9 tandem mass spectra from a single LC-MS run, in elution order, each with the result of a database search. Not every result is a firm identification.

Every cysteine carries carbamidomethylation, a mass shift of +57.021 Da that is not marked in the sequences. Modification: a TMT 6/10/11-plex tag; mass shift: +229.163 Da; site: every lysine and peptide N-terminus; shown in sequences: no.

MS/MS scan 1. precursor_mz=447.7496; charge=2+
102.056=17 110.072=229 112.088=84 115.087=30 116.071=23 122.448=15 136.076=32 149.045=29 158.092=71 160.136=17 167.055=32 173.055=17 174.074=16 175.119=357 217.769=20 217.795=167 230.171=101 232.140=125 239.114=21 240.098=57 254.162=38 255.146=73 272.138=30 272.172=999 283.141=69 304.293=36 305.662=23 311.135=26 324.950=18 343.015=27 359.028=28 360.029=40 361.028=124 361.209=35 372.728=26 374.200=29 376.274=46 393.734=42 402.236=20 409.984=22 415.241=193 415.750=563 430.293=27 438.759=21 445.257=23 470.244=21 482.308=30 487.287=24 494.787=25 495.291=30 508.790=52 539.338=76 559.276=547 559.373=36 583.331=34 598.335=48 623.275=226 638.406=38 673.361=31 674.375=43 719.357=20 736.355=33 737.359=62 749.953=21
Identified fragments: no ion series assigned
Ranking: unknown

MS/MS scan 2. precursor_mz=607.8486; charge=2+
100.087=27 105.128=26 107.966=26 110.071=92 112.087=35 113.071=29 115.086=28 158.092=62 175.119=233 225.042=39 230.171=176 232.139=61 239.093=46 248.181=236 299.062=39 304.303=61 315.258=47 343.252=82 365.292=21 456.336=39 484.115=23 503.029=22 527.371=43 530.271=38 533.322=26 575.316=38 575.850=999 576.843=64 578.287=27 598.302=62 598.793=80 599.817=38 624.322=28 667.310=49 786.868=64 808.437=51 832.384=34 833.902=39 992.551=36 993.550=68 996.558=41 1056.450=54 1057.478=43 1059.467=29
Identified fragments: no ion series assigned
Ranking: no confident match

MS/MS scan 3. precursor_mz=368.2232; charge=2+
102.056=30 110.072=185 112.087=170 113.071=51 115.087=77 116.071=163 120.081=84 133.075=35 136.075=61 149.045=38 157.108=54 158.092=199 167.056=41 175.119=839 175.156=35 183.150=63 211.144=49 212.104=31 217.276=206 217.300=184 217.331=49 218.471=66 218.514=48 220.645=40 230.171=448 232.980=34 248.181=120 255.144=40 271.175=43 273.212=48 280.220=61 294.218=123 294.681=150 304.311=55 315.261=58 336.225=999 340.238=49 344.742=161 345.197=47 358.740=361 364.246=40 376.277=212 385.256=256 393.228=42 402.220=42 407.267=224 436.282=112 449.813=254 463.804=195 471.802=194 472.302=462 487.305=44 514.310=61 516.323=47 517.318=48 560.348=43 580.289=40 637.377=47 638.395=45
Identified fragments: no ion series assigned
Ranking: unidentified

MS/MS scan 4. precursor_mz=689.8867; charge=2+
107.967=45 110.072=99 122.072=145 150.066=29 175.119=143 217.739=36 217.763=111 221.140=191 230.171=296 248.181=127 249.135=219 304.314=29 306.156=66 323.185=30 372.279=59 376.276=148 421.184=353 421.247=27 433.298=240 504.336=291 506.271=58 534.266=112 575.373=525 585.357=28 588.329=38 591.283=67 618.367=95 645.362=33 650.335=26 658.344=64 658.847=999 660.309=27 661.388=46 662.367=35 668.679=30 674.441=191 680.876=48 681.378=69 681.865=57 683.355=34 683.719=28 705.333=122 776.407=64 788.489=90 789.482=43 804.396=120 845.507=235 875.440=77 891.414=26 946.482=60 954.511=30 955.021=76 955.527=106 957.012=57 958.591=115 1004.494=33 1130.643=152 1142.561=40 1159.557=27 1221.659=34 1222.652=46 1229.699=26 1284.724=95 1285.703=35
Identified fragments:
376.276 y(1) +K
433.298 y(2) +G
504.336 y(3) +A
575.373 y(4) +A
588.329 b(3) +SRD
875.440 b(6) +SEA
946.482 b(7) +A
658.344 b(4)-NH3
681.378 parent-NH3^2
230.171 tag ion
Ranking:
1) SRDSEAAGK: 0.60

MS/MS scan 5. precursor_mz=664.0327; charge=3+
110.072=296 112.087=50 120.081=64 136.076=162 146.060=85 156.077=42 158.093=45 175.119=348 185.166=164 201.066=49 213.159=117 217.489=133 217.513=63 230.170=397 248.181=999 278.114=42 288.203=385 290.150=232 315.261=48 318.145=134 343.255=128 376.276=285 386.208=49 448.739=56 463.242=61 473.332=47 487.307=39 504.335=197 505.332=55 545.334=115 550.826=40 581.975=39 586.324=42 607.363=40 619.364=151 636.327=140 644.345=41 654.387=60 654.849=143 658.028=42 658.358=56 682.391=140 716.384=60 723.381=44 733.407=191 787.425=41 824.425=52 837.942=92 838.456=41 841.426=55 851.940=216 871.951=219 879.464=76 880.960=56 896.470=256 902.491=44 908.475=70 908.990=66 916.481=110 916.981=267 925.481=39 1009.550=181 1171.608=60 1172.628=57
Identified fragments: no ion series assigned
Ranking: no reliable match

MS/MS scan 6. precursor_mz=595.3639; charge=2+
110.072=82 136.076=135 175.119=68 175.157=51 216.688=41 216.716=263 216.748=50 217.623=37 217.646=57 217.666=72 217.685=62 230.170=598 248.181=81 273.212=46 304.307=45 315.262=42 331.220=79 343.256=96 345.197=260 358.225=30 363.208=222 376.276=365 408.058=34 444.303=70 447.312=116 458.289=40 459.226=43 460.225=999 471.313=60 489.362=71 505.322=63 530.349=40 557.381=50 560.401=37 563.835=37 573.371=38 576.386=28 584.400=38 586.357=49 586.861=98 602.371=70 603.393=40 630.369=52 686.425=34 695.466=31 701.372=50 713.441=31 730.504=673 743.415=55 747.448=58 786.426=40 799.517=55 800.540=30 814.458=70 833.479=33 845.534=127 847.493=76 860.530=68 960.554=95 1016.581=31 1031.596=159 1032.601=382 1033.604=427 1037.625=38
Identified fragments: no ion series assigned
Ranking: not identified

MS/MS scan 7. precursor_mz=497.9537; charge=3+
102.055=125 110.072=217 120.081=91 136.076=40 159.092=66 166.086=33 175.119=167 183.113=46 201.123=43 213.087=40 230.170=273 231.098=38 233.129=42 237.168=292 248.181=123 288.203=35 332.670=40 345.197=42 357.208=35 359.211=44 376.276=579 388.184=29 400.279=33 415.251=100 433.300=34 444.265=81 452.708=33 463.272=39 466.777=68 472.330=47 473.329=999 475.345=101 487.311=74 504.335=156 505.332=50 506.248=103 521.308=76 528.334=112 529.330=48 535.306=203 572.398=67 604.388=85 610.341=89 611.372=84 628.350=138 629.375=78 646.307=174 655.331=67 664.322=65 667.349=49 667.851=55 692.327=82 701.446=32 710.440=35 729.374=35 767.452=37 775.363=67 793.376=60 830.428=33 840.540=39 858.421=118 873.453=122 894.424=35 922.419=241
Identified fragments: no ion series assigned
Ranking: no confident match

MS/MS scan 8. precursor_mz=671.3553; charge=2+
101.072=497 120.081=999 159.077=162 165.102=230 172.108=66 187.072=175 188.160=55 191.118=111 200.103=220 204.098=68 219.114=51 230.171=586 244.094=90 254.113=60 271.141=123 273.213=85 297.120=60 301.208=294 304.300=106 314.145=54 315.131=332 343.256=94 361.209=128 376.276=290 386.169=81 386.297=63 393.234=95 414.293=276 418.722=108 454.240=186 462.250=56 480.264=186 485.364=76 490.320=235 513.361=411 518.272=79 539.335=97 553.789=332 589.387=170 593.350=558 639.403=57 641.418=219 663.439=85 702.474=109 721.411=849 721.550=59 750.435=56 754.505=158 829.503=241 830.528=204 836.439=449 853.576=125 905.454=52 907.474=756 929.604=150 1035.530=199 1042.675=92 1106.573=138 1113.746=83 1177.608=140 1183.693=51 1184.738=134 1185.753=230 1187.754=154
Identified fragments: no ion series assigned
Ranking: unidentified
A peptide near this m/z would explain some peaks: AIVQLVNK, charge 2, m/z 671.95; its peaks: y(1) 376.276, b(2) 414.293, y(2) 490.320, b(3) 513.361, y(3) 589.387, b(4) 641.418, y(4) 702.474, b(5) 754.505, y(5) 830.528, b(6) 853.576, y(6) 929.604

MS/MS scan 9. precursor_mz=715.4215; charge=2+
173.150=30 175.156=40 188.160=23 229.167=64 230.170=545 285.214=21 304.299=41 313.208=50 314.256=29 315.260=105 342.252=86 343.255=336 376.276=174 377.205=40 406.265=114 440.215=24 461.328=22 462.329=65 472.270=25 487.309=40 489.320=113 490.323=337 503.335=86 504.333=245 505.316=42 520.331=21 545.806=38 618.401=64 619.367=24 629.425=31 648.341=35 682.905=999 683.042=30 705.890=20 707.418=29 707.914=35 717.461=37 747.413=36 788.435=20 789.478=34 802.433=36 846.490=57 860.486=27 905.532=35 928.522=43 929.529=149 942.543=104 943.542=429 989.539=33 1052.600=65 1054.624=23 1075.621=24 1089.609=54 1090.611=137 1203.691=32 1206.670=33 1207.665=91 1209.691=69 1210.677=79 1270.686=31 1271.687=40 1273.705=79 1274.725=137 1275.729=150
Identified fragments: no ion series assigned
Ranking: no confident match

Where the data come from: Source species: Rattus norvegicus. For digestion, trypsin was used. The instrument in this experiment was Q Exactive HF; ions were fragmented by HCD.